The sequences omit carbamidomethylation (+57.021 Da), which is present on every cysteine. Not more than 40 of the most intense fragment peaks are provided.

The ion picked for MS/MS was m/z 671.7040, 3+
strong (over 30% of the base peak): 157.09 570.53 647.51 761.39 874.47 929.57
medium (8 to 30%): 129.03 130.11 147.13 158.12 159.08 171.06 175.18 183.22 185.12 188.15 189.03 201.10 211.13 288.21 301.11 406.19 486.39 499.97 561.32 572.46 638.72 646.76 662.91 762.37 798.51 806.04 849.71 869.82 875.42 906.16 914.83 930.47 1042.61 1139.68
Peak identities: y1 +K (147.13); y8 (929.57); y9 +I (1042.61); y10 +P (1139.68); y10++ (570.53); b7 (761.39); b8 +L (874.47); b9++ +P (486.39); y10-H2O++ (561.32); b7 isotope (762.37); b8 isotope (875.42); y8 isotope (930.47)
Candidate: RVSTSDDLPISLERPVTK - fairly high, 90%
Mods: none
Theoretical neutral mass: 2012.0902 Da
Protein's organism: Mycolicibacterium smegmatis
Neutral mass: 2012.090 Da
Order taken from the database: R1-D7, S11-T17

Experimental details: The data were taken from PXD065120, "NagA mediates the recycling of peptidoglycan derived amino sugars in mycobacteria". This sample is of Mycolicibacterium smegmatis origin. Conditions of this sample: material: whole cells; medium: Middlebrook 7H9; time: mid-exponential phase (OD600 0.8); genotype: wild type. The proteins were cleaved with trypsin. Mass spectrometer used: Orbitrap Fusion. The fragment scans are low resolution (about ±0.5 m/z).